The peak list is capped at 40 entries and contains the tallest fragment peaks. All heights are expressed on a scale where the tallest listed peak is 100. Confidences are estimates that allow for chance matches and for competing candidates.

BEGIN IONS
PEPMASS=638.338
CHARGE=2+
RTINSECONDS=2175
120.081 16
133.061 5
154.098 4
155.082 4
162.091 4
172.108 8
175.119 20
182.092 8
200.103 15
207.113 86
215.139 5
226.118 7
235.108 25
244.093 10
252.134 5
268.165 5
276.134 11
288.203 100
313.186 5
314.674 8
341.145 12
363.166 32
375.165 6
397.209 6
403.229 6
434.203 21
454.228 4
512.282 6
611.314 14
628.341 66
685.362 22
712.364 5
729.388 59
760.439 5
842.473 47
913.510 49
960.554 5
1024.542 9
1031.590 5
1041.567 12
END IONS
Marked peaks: 175.12 y1 +R, 288.20 y2 +L, 403.23 y3 +D, 628.34 y5 +PQ, 314.67 y5²⁺, 729.39 y6 +T, 842.47 y7 +I, 913.51 y8 +A, 1041.57 y9 +Q, 235.11 b2 +SF, 363.17 b3 +Q, 434.20 b4 +A, 611.31 y5-NH3, 712.36 y6-NH3, 1024.54 y9-NH3, 512.28 y9-H2O²⁺, 207.11 a2, 172.11 int QA-CO, 200.10 int QA, 215.14 int IT, 226.12 int PQ, 244.09 int QD, 276.13 int FQ, 313.19 int QAI, 341.15 int PQD, 454.23 int PQDL, 120.08 immonium F
Proposed peptide: SFQAITPQDLR
Confidence: 0.99
Modifications: none | Theoretical neutral mass: 1274.6619 Da | Share of listed intensity explained: 89% | Bonds covered: 8 of 10 | Measured neutral mass: 1274.661 Da | Residues whose order the peaks leave open: S1-F2, P7-Q8

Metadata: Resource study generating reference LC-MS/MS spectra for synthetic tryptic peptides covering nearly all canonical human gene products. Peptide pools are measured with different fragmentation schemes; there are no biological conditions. Fragment ions were generated by HCD. The sample consists of synthetic peptides.